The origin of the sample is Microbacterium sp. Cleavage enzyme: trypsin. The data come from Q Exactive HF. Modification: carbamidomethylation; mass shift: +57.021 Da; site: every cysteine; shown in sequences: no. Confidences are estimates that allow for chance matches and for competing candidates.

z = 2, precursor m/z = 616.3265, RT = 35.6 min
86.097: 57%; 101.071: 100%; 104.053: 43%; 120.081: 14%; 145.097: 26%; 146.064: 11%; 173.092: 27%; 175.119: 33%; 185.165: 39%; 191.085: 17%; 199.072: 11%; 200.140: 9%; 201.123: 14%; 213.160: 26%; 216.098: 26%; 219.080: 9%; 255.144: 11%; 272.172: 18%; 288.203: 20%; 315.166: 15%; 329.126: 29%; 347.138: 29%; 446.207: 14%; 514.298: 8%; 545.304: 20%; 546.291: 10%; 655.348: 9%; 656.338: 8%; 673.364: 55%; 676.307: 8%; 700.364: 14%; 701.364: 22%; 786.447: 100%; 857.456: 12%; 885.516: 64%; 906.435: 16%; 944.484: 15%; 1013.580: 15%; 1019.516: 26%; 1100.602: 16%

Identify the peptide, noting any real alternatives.
#1 MSQVIQQELR, 0.99

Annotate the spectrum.
imm. L/I 86.097
imm. Q 101.071
imm. M 104.053
y1 175.119
int(VI-CO) 185.165
a2 191.085
int(VI) 213.160
int(SQ) 216.098
b2 219.080
y2 288.203
int(SQV) 315.166
b3-H2O 329.126
b3 347.138
b4 446.207
y4 545.304
y5-H2O 655.348
y5-NH3 656.338
y5 673.364
y6 786.447
y7 885.516
y8 1013.580
y9 1100.602

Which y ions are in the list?
y1, y2, y4, y5, y6, y7, y8 and y9.

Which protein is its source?
Glycerol-3-phosphate dehydrogenase [NAD(P)+] (gpsA, A0AAJ5SL08, Microbacterium maritypicum), residues 126 to 135.

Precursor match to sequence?
With a calculated m/z of 616.3268, the error comes to -0.5 ppm.

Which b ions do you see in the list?
b2, b3 and b4.